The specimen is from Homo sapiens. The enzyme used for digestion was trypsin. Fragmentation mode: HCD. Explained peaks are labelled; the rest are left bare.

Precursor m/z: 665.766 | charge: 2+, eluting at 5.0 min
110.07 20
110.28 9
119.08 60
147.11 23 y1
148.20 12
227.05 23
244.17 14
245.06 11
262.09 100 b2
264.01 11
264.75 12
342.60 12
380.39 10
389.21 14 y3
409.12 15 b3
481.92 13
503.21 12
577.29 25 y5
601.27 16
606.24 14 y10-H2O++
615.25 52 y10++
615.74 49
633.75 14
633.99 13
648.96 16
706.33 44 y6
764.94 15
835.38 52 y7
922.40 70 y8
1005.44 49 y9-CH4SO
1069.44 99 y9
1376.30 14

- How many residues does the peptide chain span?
  11 residues in total.

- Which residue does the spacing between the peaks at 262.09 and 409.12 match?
  Observed difference: 147.03. Matching residue: methionine (M) with oxidation. Residue mass: 147.04.

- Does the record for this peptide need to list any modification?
  Yes; carbamidomethylation on C2 and oxidation on M3.

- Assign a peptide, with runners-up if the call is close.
  #1 TC(cam)M(ox)SEETSNQK	0.99

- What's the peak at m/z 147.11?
  Ion: y1. m/z: 147.11. Corresponds to the last residue (K), charge 1+.

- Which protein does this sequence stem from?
  Vascular endothelial zinc finger 1 (VEZF1, Q14119), residues 326 to 336.

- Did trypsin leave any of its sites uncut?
  No missed sites.

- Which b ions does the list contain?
  b2 and b3.